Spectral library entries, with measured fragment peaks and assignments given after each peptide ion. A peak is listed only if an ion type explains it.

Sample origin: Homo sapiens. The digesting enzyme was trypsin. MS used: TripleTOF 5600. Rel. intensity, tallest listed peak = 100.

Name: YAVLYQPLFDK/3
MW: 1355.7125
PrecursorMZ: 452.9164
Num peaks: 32
84.046 19 Imm-Q-NH3
86.096 3 Imm-L/I
101.072 8 Imm-Q
129.105 2 y1-H2O
136.078 26 Imm-Y
147.116 4 y1
183.151 8 internal-PL-CO
207.116 12 a2
211.146 12 internal-PL
226.123 3 internal-QP
235.111 34 b2
261.163 3 internal-LF
262.143 15 y2
277.159 4 internal-LY
284.199 6 internal-AVL
310.181 12 y5++
334.182 44 b3
358.218 5 internal-PLF
365.208 3 y6-H2O++
409.214 36 y3
447.249 6 precursor-NH3+++
447.271 30 b4
473.247 9 internal-PLFD
522.290 10 y4
582.339 6 a5
601.341 5 y5-H2O
610.339 14 b5
619.355 100 y5
730.394 24 y6-NH3
738.397 2 b6
910.470 3 y7
1023.574 2 y8
Match probability: 99%

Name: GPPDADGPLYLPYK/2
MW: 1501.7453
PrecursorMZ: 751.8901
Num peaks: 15
86.100 18 Imm-L/I
155.083 67 b2
270.111 27 internal-DGP
310.179 19 y2
399.156 27 internal-PDAD
407.233 100 y3
520.310 59 y4
535.212 18 b6-H2O
553.228 40 b6
683.392 18 y5
723.376 53 y13++
950.549 74 y8
965.446 18 b10-H2O
1136.613 42 y10
1348.691 95 y12
Match probability: 99%

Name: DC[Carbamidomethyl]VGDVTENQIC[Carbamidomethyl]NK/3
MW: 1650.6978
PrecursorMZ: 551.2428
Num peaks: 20
86.095 8 Imm-L/I
243.109 15 internal-NQ
248.068 14 a2
261.154 33 y2
272.126 15 internal-VGD
276.063 82 b2
375.136 22 b3
404.165 17 y3-NH3
421.188 100 y3
432.149 8 b4
529.174 8 b5-H2O
534.280 41 y4
547.191 13 b5
645.301 8 y5-NH3
646.258 23 b6
662.325 13 y5
759.356 12 y6-NH3
776.365 10 y6
887.418 11 y7-H2O
888.389 13 y7-NH3
Match probability: 99%

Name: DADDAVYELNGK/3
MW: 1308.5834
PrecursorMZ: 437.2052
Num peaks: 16
84.079 27 Imm-K-NH3
129.101 27 y1-H2O
136.073 100 Imm-Y
187.068 24 b2
204.133 49 y2
301.149 39 y3-NH3
302.093 45 b3
318.178 55 y3
362.185 24 y6++
399.120 27 b4-H2O
417.120 27 b4
431.263 82 y4
470.154 36 b5-H2O
488.155 84 b5
587.226 25 b6
723.356 81 y6
Match probability: 99%